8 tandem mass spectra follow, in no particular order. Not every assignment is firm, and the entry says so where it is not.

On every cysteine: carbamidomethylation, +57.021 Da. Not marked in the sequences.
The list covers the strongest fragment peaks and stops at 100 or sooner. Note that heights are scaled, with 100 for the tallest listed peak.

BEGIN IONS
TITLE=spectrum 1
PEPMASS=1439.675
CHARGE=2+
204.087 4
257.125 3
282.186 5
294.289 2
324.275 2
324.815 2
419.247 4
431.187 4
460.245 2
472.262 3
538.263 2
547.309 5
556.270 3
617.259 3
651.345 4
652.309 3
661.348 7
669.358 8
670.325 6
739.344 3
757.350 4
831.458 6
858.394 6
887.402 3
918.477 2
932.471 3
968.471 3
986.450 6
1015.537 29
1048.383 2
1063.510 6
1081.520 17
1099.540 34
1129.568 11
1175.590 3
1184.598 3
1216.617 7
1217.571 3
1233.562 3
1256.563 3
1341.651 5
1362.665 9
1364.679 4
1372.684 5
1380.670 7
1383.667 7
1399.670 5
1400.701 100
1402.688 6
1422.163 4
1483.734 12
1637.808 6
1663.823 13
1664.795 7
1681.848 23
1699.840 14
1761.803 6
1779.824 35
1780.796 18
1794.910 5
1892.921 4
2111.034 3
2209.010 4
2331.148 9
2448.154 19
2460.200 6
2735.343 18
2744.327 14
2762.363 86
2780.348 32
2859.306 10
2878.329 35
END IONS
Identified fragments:
282.186  y2
419.247  y3
547.309  y4
661.348  y5
831.458  y7
918.477  y8
1015.537  y9
1129.568  y10
1216.617  y11
1400.701  y13
1779.824  y16
1892.921  y17
2209.010  y20
2448.154  y23
431.187  b4
670.325  b7
757.350  b8
858.394  b9
986.450  b10
1099.540  b11
1383.667  y13-NH3
1483.734  y14-H3PO4
1681.848  y16-H3PO4
1761.803  y16-H2O
1794.910  y17-H3PO4
2111.034  y20-H3PO4
1175.590  y23-H3PO4 2+
652.309  b7-H2O
739.344  b8-H2O
1081.520  b11-H2O
1380.670  b14-H3PO4
257.125  int(QQ)
556.270  int(PAASTQ)
Best candidate: SSQQPAASTQLPTT(ph)PSSNPSGLNQHTR(+6) [98%]
Molecular formula: C108[13C]6H187N38O47P
Intensity explained: 52%
Order taken from the database: S1-Q4, P5-A7, P12-T14, P15-S16, G21-L22, T26-R27

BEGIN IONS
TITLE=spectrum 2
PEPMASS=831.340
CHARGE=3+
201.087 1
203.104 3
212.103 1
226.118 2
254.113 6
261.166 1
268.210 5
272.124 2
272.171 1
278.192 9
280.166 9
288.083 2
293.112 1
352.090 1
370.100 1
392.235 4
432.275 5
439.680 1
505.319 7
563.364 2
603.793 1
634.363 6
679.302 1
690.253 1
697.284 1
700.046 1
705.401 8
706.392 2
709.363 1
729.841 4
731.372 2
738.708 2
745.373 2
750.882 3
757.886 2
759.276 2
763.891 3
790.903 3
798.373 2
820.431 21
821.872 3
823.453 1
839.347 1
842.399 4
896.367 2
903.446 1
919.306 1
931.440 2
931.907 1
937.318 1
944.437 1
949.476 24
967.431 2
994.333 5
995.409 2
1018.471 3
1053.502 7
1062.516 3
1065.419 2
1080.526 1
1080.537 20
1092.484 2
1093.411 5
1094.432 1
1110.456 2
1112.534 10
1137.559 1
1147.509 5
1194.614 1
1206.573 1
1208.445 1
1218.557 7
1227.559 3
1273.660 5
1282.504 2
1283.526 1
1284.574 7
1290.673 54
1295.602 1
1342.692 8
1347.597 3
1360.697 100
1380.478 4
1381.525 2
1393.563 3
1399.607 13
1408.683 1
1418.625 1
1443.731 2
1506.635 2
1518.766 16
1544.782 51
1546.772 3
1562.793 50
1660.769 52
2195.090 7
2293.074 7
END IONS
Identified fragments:
278.192  y2
392.235  y3
505.319  y4
634.363  y5
705.401  y6
820.431  y7
949.476  y8
1112.534  y9
1227.559  y10
1284.574  y11
1399.607  y12
690.253  b6
937.318  b8
994.333  b9
1093.411  b10
1208.445  b11
1380.478  b13
261.166  y2-NH3
293.112  b5-H2O 2+
679.302  b7-H3PO4
759.276  b7-H2O
839.347  b8-H3PO4
919.306  b8-H2O
896.367  b9-H3PO4
1110.456  b11-H3PO4
1282.504  b13-H3PO4
1065.419  a10
272.124  int(GVD)
288.083  int(DGD)
Best candidate: GR(+6)SS(ph)ESSCGVDGDYEDAELNPR(+6) [40%] / GR(+6)S(ph)SESSCGVDGDYEDAELNPR(+6) [35%] / GR(+6)SSES(ph)SCGVDGDYEDAELNPR(+6) [20%]

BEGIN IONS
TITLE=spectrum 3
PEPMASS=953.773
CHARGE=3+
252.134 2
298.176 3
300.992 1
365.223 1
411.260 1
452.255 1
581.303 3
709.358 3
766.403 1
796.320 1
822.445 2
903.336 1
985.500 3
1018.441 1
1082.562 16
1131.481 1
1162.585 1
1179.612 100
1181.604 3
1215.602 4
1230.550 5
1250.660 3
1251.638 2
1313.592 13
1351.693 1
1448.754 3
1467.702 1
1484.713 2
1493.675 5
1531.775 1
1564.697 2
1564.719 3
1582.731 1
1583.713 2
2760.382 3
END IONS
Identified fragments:
365.223  y3
452.255  y4
581.303  y5
709.358  y6
822.445  y7
985.500  y8
1082.562  y9
1179.612  y10
1250.660  y11
1351.693  y12
1448.754  y13
298.176  b3
411.260  b4
1131.481  b11
1230.550  b12
1162.585  y10-NH3
1531.775  y14-H3PO4
766.403  y14-H3PO4 2+
1313.592  b13-H3PO4
1582.731  b16-H3PO4
Best candidate: SPLLS(ph)ASHSGNVT(ph)PTAPPYLQESSPR(+6) [40%] / SPLLSAS(ph)HSGNVT(ph)PTAPPYLQESSPR(+6) [30%] / SPLLSASHS(ph)GNVT(ph)PTAPPYLQESSPR(+6) [25%]

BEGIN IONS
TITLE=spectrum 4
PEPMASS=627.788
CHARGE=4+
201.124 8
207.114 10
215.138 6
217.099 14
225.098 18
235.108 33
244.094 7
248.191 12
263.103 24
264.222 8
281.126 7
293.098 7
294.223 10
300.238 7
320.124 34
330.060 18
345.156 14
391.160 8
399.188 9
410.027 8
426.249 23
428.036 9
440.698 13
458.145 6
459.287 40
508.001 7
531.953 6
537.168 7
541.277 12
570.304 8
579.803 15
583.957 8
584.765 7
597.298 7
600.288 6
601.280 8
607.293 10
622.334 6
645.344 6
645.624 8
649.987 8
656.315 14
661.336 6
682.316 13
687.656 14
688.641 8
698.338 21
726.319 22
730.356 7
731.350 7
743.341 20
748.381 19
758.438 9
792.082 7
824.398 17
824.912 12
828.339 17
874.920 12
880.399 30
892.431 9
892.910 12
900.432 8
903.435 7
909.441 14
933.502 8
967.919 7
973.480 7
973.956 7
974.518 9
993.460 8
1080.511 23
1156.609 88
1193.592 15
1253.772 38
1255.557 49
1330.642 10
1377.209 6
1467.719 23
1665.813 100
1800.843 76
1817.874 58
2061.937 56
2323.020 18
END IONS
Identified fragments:
426.249  y4
541.277  y5
656.315  y6
743.341  y7
880.399  y8
440.698  y8 2+
993.460  y9
1080.511  y10
1193.592  y11
597.298  y11 2+
1330.642  y12
1467.719  y13
1665.813  y15
2061.937  y19
726.319  y20 3+
824.398  y15-H2O 2+
824.912  y15-NH3 2+
874.920  y16-H3PO4 2+
244.094  int(DGA)
320.124  int(FDG)
391.160  int(FDGA)
Best candidate: AIFDGAST(ph)PTHHLSLHSDDSSTK(+4) [75%] / AIFDGASTPT(ph)HHLSLHSDDSSTK(+4) [20%] / AIFDGAS(ph)TPTHHLSLHSDDSSTK(+4) [5%]

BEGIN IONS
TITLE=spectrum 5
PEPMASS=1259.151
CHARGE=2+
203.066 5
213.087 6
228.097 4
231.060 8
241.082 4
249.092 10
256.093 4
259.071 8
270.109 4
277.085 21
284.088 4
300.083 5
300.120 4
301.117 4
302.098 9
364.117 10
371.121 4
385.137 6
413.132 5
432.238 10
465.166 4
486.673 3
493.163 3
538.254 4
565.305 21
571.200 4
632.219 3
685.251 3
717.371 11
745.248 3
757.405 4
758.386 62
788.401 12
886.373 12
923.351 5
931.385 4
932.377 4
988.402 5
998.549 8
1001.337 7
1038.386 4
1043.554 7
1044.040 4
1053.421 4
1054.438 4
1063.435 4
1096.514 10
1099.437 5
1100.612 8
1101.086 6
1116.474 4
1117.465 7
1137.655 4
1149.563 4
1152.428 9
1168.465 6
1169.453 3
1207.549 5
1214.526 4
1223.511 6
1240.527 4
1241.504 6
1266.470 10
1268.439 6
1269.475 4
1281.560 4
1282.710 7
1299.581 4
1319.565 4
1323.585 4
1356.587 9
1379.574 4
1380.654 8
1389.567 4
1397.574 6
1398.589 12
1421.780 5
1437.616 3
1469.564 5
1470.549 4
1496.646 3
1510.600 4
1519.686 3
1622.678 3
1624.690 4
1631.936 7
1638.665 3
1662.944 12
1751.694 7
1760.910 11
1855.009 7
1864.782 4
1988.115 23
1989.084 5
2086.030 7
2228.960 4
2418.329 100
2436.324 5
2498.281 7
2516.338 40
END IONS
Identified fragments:
565.305  y5
886.373  y8
1096.514  y10
1380.654  y13
1760.910  y17
2086.030  y20
1043.554  y20 2+
1149.563  y22 2+
432.238  b4
757.405  b7
1137.655  b11
1421.780  b14
1631.936  b16
788.401  y8-H3PO4
998.549  y10-H3PO4
1207.549  y11-NH3
1282.710  y13-H3PO4
1662.944  y17-H3PO4
1988.115  y20-H3PO4
1855.009  b19-H3PO4
538.254  int(PDPEV)
Best candidate: SK(+4)PDPEVGPLLGVQPLPGS(ph)PTADR(+6) [70%] / anything else [30%]

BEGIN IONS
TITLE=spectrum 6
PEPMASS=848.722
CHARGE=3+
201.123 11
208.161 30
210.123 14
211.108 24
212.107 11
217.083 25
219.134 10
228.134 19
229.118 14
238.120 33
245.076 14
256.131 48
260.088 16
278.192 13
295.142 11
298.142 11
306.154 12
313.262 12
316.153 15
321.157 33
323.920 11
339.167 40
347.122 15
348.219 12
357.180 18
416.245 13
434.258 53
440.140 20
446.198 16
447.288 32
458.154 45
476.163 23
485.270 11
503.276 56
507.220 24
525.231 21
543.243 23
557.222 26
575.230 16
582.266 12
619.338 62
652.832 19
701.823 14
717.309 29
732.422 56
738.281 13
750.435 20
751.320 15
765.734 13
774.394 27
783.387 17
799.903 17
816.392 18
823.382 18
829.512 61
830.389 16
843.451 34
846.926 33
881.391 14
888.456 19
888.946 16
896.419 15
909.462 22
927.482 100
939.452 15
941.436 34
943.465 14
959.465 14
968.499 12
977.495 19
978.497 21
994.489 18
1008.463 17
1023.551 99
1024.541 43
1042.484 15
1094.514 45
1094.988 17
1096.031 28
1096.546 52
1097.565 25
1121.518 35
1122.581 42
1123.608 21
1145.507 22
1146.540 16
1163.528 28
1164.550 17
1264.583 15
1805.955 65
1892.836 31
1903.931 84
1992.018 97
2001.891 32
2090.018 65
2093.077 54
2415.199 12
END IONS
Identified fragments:
208.161  y2
434.258  y4
927.482  y8
823.382  y14 2+
1094.514  y20 2+
256.131  b3
357.180  b4
543.243  b6
416.245  y4-H2O
503.276  y5-H3PO4
829.512  y8-H3PO4
909.462  y8-H2O
774.394  y14-H3PO4 2+
888.456  y16-H3PO4 2+
1903.931  y18-H3PO4
2090.018  y20-H3PO4
1096.031  y21-H3PO4 2+
238.120  b3-H2O
339.167  b4-H2O
525.231  b6-H2O
994.489  b11-H2O
228.134  a3
298.142  int(DLS-H2O)
316.153  int(DLS)
Best candidate: GPTTGEGALDLSDVHS(ph)PPK(+4)S(ph)PEGK(+4) [90%]
Molecular formula: C101H156[2H]8N28O44P2
Intensity explained: 33%
Order taken from the database: G1-T3, G5-E6, G7-D10, L11-S16, P17-S20, P21-E22, G23-K24

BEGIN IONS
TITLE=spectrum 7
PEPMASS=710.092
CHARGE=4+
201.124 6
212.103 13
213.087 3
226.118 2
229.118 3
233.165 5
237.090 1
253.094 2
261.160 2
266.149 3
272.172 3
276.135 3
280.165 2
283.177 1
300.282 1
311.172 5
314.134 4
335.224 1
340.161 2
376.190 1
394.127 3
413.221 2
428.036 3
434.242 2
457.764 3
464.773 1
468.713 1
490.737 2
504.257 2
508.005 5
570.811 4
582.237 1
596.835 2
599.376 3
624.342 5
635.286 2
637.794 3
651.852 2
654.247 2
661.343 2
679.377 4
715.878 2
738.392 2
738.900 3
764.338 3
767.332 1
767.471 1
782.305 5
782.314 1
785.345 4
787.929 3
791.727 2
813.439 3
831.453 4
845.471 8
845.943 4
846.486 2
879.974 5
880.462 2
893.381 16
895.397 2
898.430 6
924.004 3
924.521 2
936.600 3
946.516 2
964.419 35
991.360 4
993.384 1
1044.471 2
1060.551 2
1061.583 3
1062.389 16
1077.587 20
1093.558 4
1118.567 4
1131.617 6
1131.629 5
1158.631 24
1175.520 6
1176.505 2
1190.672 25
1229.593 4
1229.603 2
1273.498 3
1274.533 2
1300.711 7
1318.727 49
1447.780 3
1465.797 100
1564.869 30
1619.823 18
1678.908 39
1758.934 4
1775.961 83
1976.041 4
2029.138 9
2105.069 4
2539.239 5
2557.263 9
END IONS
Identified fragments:
624.342  y6
457.764  y8 2+
1077.587  y9
1190.672  y10
1318.727  y11
1465.797  y12
1564.869  y13
1678.908  y14
1775.961  y15
924.004  y16 2+
1976.041  y17
2105.069  y18
1118.567  y19 2+
791.727  y20 3+
201.124  b2
991.360  b8
1062.389  b9
1273.498  b11
1060.551  y9-NH3
1300.711  y11-H2O
1447.780  y12-H2O
1758.934  y15-NH3
879.974  y15-NH3 2+
2539.239  y22-H3PO4
280.165  b3-H2O
504.257  b5-H3PO4
764.338  b7-H3PO4
893.381  b8-H3PO4
964.419  b9-H3PO4
1175.520  b11-H3PO4
637.794  b12-H3PO4 2+
212.103  int(PN)
276.135  int(FQ)
311.172  int(PNV)
Best candidate: SLPS(ph)HMEEAPNVFQLYQR(+6)PTSASR(+6) [75%] / S(ph)LPSHMEEAPNVFQLYQR(+6)PTSASR(+6) [20%]

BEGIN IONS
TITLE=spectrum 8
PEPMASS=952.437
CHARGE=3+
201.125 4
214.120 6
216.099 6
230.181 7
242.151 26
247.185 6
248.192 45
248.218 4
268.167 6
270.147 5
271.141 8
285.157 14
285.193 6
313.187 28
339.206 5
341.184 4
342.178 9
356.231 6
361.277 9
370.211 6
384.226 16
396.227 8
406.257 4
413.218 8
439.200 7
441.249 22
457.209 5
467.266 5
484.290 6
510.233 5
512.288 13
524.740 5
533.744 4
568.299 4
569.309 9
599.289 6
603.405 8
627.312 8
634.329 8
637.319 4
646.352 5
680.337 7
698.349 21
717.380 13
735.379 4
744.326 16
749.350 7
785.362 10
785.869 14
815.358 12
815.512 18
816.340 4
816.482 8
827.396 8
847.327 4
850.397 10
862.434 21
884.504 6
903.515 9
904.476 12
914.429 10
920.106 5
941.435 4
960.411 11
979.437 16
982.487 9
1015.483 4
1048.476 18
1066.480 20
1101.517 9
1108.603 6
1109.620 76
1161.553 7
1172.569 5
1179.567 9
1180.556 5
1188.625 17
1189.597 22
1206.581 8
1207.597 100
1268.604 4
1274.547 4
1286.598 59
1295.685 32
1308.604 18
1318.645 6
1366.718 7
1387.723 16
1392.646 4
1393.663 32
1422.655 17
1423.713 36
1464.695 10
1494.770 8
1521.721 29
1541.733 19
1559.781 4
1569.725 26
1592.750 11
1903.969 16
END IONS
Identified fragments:
248.192  y2
744.326  y7
815.358  y8
914.429  y9
1015.483  y10
1286.598  y13
634.329  b5
735.379  b6
850.397  b7
979.437  b8
1066.480  b9
533.744  b9 2+
1179.567  b10
1308.604  b11
1422.655  b12
1569.725  b13
785.362  b13 2+
230.181  y2-H2O
646.352  y7-H3PO4
717.380  y8-H3PO4
1188.625  y13-H3PO4
1268.604  y13-H2O
1048.476  b9-H2O
524.740  b9-H2O 2+
1161.553  b10-H2O
1541.733  a13
285.157  int(VAGG)
785.869  b13 2+ 13C
Best candidate: R(+6)NDEITDESLENFPSSTVAGGSQS(ph)PK(+4) [85%] / R(+6)NDEITDESLENFPSSTVAGGS(ph)QSPK(+4) [10%]
Molecular formula: C108[13C]6H178[2H]4N33O50P
Intensity explained: 32%
Order taken from the database: R1-I5, P14-S16, G20-S24, P25-K26

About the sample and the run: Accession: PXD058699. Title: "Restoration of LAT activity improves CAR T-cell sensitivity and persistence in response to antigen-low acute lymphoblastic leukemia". The sample analysed here came from Homo sapiens. Enzymatic digestion was performed using trypsin. Spectra were acquired on Q Exactive HF-X. Fragments with a clear isotope pattern were recalculated as singly charged ions.